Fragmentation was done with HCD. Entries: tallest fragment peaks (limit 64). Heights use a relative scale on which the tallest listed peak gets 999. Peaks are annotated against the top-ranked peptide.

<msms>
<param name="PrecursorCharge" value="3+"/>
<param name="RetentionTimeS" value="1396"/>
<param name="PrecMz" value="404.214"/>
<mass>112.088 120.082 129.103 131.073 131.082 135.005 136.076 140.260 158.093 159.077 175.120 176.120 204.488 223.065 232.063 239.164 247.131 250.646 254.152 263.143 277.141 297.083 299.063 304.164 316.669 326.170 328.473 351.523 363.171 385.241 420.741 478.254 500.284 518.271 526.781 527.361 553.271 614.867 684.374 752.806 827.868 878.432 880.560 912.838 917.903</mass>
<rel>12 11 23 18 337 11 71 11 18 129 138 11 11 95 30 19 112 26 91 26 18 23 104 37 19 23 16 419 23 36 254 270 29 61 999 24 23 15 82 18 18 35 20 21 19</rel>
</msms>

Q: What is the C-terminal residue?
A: Arginine, R.

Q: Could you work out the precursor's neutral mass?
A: The expression (m/z − 1.00728) × 3 evaluates to 1209.620 Da.

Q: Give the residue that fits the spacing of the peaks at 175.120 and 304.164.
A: Difference 129.044, in line with glutamate (E) (residue mass 129.043).

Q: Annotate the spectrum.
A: y1 (175.120); y2 (304.164); y4 (500.284); y4^2+ (250.646); y6 (684.374); y7^2+ (420.741); y8^2+ (478.254); y9^2+ (526.781); y9^3+ (351.523); b2 (159.077); y1-NH3 (158.093); y9-NH3^2+ (518.271); a2 (131.082); imm(R-NH3) (112.088)

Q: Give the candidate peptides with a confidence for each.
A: SAPDRPSPVER (near certain)